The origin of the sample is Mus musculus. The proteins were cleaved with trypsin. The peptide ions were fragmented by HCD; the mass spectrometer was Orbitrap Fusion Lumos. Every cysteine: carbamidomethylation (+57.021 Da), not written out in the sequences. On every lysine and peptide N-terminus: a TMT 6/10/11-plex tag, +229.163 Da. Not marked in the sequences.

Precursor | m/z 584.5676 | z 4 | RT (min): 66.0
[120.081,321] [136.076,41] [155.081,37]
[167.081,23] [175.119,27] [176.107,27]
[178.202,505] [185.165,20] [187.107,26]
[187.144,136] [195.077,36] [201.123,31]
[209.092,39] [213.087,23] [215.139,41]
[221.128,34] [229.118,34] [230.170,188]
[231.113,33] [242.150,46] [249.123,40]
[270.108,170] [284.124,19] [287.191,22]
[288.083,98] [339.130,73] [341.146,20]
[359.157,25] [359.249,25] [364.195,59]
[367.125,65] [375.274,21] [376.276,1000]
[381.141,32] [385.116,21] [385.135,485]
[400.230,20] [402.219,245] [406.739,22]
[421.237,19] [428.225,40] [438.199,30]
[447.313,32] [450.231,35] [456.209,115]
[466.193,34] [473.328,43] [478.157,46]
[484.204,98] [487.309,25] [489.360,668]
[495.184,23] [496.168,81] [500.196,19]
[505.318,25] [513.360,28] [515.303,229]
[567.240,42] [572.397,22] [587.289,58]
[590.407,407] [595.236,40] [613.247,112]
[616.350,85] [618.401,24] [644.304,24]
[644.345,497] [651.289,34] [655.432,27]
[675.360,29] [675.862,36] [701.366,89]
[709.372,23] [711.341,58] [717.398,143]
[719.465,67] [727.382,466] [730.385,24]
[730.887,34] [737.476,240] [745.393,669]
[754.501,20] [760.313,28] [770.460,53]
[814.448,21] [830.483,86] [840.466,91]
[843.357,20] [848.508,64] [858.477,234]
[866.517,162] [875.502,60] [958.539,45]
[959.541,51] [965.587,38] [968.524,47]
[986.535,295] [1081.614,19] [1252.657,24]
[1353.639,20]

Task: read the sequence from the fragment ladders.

The precursor sits at m/z 584.5676 with charge 4+, so the neutral mass is 2334.241 Da.

From a start of water plus a proton (19.018), the y ions read from the C-terminal end:
y1 376.276: +357.258 = K(+229.16)
y2 489.360: +113.084 = L/I
y3 590.407: +101.047 = T
y4 737.476: +147.069 = F
y5 866.517: +129.041 = E
y6 965.587: +99.070 = V
y? 1252.657: +287.070 = a stretch of undetermined residues
MH+ minus the last y ion: 1082.59 = a stretch of undetermined residues

b series | from N-terminus | start H+ (1.007):
b1 287.191: +286.184 = G with the terminal +229.16
b2 402.219: +115.028 = D
b3 515.303: +113.084 = L/I
b4 644.345: +129.042 = E
b5 745.393: +101.048 = T
b6 858.477: +113.084 = L/I
b7 986.535: +128.058 = Q

Joining the ladders at b 986.535 and y 1252.657: 97.06 = P

Together the steps give GDLETLQP<gap 287.070>VEFTLK, with each open stretch written as its mass. Any L could be I.

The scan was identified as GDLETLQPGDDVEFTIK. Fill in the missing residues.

287.070: GDD, 287.075 by calculation
Its calculated mass is 2334.236 Da, and the precursor gives 2334.241.

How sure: 0.99
Ions assigned: immonium F = 120.081, int. PG = 155.081, int. TL-CO = 187.144, int. DL-CO = 201.123, int. TL = 215.139, int. FT-CO = 221.128, int. DL = 229.118, tag ion = 230.170, int. FT-H2O = 231.113, int. LQ = 242.150, int. FT = 249.123, int. PGD = 270.108, b1 = 287.191, int. GDD = 288.083, y1-NH3 = 359.249, y1 = 376.276, int. PGDD = 385.135, b2 = 402.219, int. PGDDV = 484.204, a3 = 487.309, y2 = 489.360, b3 = 515.303, y3-H2O = 572.397, y3 = 590.407, int. PGDDVE = 613.247, a4 = 616.350, b4 = 644.345, y10^2 = 675.360, y10^2 iso1 = 675.862, a5 = 717.398, y4-H2O = 719.465, b5-H2O = 727.382, y11-H2O^2 = 730.385, y11-H2O^2 iso1 = 730.887, y4 = 737.476, b5 = 745.393, a6 = 830.483, b6-H2O = 840.466, y5-H2O = 848.508, b6 = 858.477, y5 = 866.517, a7 = 958.539, a7 iso1 = 959.541, y6 = 965.587, b7-H2O = 968.524, b7 = 986.535, y9 = 1252.657, b11-NH3 = 1353.639